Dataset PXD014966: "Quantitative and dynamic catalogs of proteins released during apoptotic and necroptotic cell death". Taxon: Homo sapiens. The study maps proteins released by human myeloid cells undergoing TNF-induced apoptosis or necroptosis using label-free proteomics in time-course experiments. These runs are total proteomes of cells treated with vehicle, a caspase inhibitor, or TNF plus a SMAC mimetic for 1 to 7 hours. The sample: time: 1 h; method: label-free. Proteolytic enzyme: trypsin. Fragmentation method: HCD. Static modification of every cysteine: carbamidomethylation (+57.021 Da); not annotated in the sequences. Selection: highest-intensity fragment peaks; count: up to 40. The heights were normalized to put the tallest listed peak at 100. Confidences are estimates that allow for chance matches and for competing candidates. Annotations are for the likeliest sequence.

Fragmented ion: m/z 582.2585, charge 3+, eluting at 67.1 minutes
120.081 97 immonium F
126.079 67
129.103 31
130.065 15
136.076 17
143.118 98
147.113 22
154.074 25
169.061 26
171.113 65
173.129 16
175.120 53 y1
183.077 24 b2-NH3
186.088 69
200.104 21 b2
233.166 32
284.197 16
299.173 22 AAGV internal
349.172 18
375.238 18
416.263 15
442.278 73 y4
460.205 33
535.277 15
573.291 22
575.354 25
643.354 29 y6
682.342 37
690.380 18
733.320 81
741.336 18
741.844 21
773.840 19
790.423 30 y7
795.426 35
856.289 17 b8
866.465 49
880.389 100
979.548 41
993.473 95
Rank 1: AQQEFAAGVFSNPAVR with an iron(III) ion in place of three protons (+52.911 Da); the site is not settled
Confidence: 0.40
Alternatives: something else (prob. 0.60)
Precursor neutral mass: 1743.754 Da